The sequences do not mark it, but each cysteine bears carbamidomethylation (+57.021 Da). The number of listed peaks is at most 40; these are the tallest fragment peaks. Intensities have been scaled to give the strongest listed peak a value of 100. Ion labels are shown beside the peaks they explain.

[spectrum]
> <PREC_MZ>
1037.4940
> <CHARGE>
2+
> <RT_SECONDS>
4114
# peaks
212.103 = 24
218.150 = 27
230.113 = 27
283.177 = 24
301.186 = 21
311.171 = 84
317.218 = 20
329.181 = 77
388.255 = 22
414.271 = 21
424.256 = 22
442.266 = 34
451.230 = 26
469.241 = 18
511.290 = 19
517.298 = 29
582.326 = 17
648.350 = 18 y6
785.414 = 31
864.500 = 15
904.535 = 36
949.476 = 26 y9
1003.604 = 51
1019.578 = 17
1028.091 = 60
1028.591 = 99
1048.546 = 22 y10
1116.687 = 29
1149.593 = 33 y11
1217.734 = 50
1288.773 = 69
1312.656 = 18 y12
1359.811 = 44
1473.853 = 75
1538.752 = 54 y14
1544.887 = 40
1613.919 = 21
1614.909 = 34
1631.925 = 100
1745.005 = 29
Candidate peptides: {"VSFDSPEYTVDSVAMGTLR": "90%"}
Mods: none | Formula: C90H140N22O32S | Calculated mass: 2072.9725 Da | Precursor error: +0.5 ppm | Explained intensity: 12% | Protein match: GDP-mannose 4,6-dehydratase (rfbD, P72586) | Location: 96-114 | Species: Synechocystis sp. | Residues whose order the peaks leave open: V1-S5, P6-E7, D11-V13, A14-R19

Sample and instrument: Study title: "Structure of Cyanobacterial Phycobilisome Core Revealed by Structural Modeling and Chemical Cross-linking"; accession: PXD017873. The biological source of the sample is Synechocystis sp. PCC 6803 substr. GT-S. The sample: treatment: BS3 chemical cross-linking. Digestion of the proteins employed trypsin. Instrument: Q Exactive HF.